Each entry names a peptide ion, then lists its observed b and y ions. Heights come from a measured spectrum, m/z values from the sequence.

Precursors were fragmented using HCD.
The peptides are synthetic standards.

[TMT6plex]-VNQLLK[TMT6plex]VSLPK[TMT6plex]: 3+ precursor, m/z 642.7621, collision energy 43
{329.239, 21} "b1"
{376.276, 28} "y1"
{443.282, 14} "b2"
{473.328, 100} "y2"
{565.389, 7} "y6 2+"
{571.340, 23} "b3"
{577.887, 22} "b6 2+"
{586.413, 9} "y3"
{621.931, 4} "y7 2+"
{627.421, 12} "b7 2+"
{670.937, 17} "b8 2+"
{673.445, 17} "y4"
{678.473, 4} "y8 2+"
{684.424, 18} "b4"
{727.479, 5} "b9 2+"
{772.513, 10} "y5"
{797.508, 12} "b5"
{799.524, 7} "y10 2+"
{1129.771, 2} "y6"
{1154.766, 2} "b6"
{1253.835, 1} "b7"

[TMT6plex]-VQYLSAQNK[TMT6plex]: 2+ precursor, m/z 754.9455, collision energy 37
{329.239, 100} "b1"
{376.276, 47} "y1"
{457.297, 98} "b2"
{490.319, 48} "y2"
{618.377, 37} "y3"
{620.361, 75} "b3"
{689.414, 38} "y4"
{733.445, 58} "b4"
{776.446, 79} "y5"
{820.477, 42} "b5"
{889.530, 44} "y6"
{891.514, 21} "b6"
{1019.572, 26} "b7"
{1052.594, 36} "y7"
{1133.615, 10} "b8"
{1180.652, 41} "y8"

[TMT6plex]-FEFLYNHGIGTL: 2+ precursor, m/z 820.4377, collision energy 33
{233.150, 3} "y2"
{290.171, 4} "y3"
{377.239, 4} "b1"
{460.277, 3} "y5"
{506.281, 8} "b2"
{567.801, 1} "y10 2+"
{590.803, 27} "b7 2+"
{597.336, 10} "y6"
{619.314, 100} "b8 2+"
{653.350, 13} "b3"
{675.856, 23} "b9 2+"
{704.367, 16} "b10 2+"
{711.378, 3} "y7"
{754.890, 5} "b11 2+"
{766.434, 18} "b4"
{874.442, 1} "y8"
{929.497, 13} "b5"
{1043.540, 25} "b6"
{1180.599, 4} "b7"

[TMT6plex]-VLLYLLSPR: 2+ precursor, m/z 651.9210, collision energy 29
{175.119, 10} "y1"
{272.172, 20} "y2"
{329.239, 86} "b1"
{359.204, 15} "y3"
{442.323, 42} "b2"
{472.288, 5} "y4"
{555.407, 37} "b3"
{585.372, 11} "y5"
{718.470, 30} "b4"
{748.435, 42} "y6"
{831.554, 50} "b5"
{861.519, 41} "y7"
{944.638, 48} "b6"
{974.603, 100} "y8"
{1031.670, 53} "b7"

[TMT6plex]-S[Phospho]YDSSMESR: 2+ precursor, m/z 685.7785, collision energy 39
{175.119, 54} "y1"
{262.151, 100} "y2"
{391.194, 4} "y3"
{397.169, 11} "b1"
{522.234, 5} "y4"
{609.266, 7} "y5"
{675.259, 10} "b3"
{696.298, 67} "y6"
{811.325, 12} "y7"
{974.388, 12} "y8"

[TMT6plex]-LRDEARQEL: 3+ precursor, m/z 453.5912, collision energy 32
{132.102, 54} "y1"
{250.181, 28} "b2 2+"
{261.145, 4} "y2"
{307.695, 100} "b3 2+"
{343.254, 19} "b1"
{372.216, 55} "b4 2+"
{389.203, 7} "y3"
{407.735, 28} "b5 2+"
{485.785, 53} "b6 2+"
{508.760, 6} "y8 2+"
{549.815, 3} "b7 2+"
{616.341, 52} "y5"
{745.384, 25} "y6"
{814.462, 3} "b5"
{860.411, 11} "y7"

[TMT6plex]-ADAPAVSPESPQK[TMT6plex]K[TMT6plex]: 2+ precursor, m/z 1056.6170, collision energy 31
{301.207, 13} "b1"
{376.276, 15} "y1"
{416.234, 86} "b2"
{487.271, 67} "b3"
{636.390, 11} "y7 2+"
{655.361, 31} "b5"
{679.906, 8} "y8 2+"
{733.534, 15} "y2"
{754.430, 71} "b6"
{813.485, 48} "y11 2+"
{841.462, 54} "b7"
{849.004, 48} "y12 2+"
{868.983, 24} "b13 2+"
{906.517, 22} "y13 2+"
{958.645, 51} "y4"
{1045.677, 41} "y5"
{1067.557, 27} "b9"
{1154.589, 22} "b10"
{1271.772, 98} "y7"
{1358.804, 100} "y8"
{1457.873, 18} "y9"
{1625.963, 76} "y11"
{1697.000, 43} "y12"
{1812.027, 11} "y13"